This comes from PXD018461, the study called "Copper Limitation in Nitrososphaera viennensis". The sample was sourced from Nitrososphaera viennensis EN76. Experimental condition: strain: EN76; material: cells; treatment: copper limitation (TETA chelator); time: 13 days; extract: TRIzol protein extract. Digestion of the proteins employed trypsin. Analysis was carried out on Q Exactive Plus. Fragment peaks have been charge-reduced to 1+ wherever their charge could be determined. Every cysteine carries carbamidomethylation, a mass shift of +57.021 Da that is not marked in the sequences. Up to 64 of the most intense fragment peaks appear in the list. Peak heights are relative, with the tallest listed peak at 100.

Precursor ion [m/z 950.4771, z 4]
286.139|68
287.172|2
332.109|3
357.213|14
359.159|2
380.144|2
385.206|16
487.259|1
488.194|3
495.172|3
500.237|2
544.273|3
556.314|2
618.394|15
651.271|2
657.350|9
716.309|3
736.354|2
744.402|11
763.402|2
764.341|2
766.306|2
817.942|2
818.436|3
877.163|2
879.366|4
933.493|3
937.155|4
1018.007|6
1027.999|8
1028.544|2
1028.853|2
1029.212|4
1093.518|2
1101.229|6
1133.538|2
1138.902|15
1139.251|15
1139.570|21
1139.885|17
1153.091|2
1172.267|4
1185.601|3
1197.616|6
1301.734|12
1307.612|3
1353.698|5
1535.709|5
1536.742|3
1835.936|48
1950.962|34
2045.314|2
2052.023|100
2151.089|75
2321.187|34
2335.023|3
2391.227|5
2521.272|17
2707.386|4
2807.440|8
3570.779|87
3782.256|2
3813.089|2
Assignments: 286.14 [b3] | 287.17 [internal TGK] | 332.11 [internal DSE] | 357.21 [a4] | 359.16 [internal GVDS] | 380.14 [internal SEY] | 385.21 [b4] | 495.17 [internal DSEY] | 500.24 [b5] | 618.39 [y5] | 716.31 [b7] | 744.40 [y13 2+] | 817.94 [y14 2+] | 879.37 [b8] | 1018.01 [y18-NH3 2+] | 1028.54 [y28 3+] | 1093.52 [b10] | 1138.90 [y31 3+] | 1301.73 [y11] | 1353.70 [y25 2+] | 1535.71 [b15] | 1835.94 [y16] | 1950.96 [y17] | 2052.02 [y18] | 2151.09 [y19] | 2321.19 [y21] | 2521.27 [y23] | 2807.44 [y26] | 3570.78 [y33]
Possible identities:
#1 DIGVDSEYLTGKEAGIVTDSNFGEARPLMDTTKLR (99%)
Chemical formula: C163H264N44O58S; Calculated monoisotopic mass: 3797.8782 Da; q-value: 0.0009; Protein match: Aspartokinase (thrA, A0A060HPC4); Location: 142-176; Precursor neutral mass: 3797.879 Da; Order not fixed by the main ion series: D1-I2, S6-E7, G11-K12, E13-A14, S20-N21, G23-E24, A25-D30, T31-R35